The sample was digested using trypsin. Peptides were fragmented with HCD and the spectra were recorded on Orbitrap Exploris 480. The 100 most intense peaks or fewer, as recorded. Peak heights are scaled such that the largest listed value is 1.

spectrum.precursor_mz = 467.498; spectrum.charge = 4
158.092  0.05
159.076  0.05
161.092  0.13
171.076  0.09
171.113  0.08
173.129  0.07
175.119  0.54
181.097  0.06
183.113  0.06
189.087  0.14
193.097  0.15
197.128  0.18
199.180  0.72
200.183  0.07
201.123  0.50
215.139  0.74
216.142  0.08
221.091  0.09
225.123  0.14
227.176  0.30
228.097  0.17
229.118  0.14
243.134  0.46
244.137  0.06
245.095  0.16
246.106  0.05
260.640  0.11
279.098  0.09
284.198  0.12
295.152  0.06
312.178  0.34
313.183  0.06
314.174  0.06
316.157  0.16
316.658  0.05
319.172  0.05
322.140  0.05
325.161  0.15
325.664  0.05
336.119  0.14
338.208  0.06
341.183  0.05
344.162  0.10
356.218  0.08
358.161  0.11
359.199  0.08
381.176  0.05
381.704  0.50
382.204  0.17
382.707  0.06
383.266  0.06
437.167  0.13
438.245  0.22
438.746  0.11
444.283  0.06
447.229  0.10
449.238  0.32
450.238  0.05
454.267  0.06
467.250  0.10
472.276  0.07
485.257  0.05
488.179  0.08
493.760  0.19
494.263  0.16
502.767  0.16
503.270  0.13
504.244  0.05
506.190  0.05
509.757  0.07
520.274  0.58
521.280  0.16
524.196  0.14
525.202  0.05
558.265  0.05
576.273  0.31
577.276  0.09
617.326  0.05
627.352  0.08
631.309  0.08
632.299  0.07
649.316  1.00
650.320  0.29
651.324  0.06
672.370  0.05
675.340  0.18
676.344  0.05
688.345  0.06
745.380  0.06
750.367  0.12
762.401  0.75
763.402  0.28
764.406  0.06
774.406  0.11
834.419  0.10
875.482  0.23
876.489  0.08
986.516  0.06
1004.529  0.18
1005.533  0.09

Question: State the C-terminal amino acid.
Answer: R, arginine.

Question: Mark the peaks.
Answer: 175.119 (y1), 312.178 (y2), 449.238 (y3), 225.123 (y3²⁺), 520.274 (y4), 260.640 (y4²⁺), 649.316 (y5), 325.161 (y5²⁺), 762.401 (y6), 381.704 (y6²⁺), 875.482 (y7), 438.245 (y7²⁺), 1004.529 (y8), 502.767 (y8²⁺), 227.176 (b2), 472.276 (b5), 750.367 (b7), 158.092 (y1-NH3), 295.152 (y2-NH3), 631.309 (y5-H2O), 316.157 (y5-H2O²⁺), 745.380 (y6-NH3), 986.516 (y8-H2O), 493.760 (y8-H2O²⁺), 454.267 (b5-H2O), 617.326 (b6-H2O), 199.180 (a2), 444.283 (a5), 159.076 (int. TG), 161.092 (int. ST-CO), 171.076 (int. ST-H2O), 173.129 (int. LS-CO), 183.113 (int. LS-H2O), 189.087 (int. ST), 193.097 (int. GY-CO), 201.123 (int. LS), 215.139 (int. IE-CO), 221.091 (int. GY), 228.097 (int. STG-H2O), 229.118 (int. DI), 243.134 (int. IE), 246.106 (int. STG), 279.098 (int. YD), 322.140 (int. TGY), 336.119 (int. GYD), 338.208 (int. IEI-H2O), 356.218 (int. IEI), 358.161 (int. DIE), 437.167 (int. TGYD), 485.257 (int. EIIE), 200.183 (a2+i), 216.142 (int. IE-CO+i), 244.137 (int. IE+i), 313.183 (y2+i), 316.658 (y5-H2O²⁺+i), 325.664 (y5²⁺+i), 382.204 (y6²⁺+i), 382.707 (y6²⁺+2i), 438.746 (y7²⁺+i), 450.238 (y3+i), 494.263 (y8-H2O²⁺+i), 503.270 (y8²⁺+i), 521.280 (y4+i), 650.320 (y5+i), 651.324 (y5+2i), 763.402 (y6+i), 764.406 (y6+2i), 876.489 (y7+i), 1005.533 (y8+i)

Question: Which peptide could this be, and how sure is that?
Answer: LLSTGYDIEIIEAHHR, very high, 99%

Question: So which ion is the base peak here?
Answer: Peak at m/z 649.316, assigned y5: the last 5 residues (EAHHR), charge 1+.

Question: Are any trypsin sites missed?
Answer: It has none.

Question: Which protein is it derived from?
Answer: 4-hydroxy-tetrahydrodipicolinate reductase (dapB, Q1LJ29), residues 140 to 155.